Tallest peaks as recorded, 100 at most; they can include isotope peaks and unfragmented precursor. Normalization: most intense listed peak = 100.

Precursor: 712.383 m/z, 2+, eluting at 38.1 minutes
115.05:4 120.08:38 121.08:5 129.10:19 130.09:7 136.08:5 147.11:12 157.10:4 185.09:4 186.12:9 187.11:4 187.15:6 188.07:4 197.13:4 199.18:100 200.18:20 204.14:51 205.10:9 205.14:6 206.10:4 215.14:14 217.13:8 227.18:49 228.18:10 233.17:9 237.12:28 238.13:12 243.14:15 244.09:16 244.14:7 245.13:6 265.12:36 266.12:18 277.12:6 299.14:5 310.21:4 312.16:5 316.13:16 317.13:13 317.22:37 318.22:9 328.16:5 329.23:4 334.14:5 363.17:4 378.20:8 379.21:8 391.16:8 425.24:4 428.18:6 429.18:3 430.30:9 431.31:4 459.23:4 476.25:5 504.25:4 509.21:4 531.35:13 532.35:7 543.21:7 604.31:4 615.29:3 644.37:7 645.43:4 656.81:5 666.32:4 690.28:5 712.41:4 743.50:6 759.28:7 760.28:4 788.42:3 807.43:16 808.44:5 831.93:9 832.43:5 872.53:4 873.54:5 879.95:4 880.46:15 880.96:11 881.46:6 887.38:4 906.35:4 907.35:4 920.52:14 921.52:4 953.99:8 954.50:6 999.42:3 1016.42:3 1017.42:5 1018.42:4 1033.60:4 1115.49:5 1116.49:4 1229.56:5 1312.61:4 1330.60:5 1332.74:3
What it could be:
1) GGEFILYGGNVLGK - 99%
Modified residues: none
Monoisotopic mass: 1422.7507 Da
Share of listed intensity explained: 33%
Backbone bonds with an ion: 9 of 13
Protein's organism: Drosophila melanogaster
Precursor neutral mass: 1422.751 Da
Stretches of unproven order: G8-V11
Peaks accounted for: y1 (147.11) | y2 (204.14) | y3 (317.22) | y7 (644.37) | y8 (807.43) | y9 (920.52) | y10 (1033.60) | b2 (115.05) | b3 (244.09) | b4 (391.16) | b5 (504.25) | y1-H2O (129.10) | y1-NH3 (130.09) | y2-H2O (186.12) | y2-NH3 (187.11) | a4 (363.17) | a5 (476.25) | GEF-H2O internal (316.13) | GGNV internal (328.16) | GEF internal (334.14) | F immonium (120.08) | Y immonium (136.08) | F immonium 13C (121.08) | y2 13C (205.14) | y3 13C (318.22) | y8 13C (808.44) | y9 13C (921.52)

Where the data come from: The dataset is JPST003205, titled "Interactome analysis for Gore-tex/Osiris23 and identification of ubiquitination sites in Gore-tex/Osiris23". Material from Drosophila melanogaster was analysed. Recorded for this sample: strain: Schneider 2 (S2) cells; material: cultured cells; medium: Sf-900II serum-free medium. Peptides were produced with trypsin as the protease.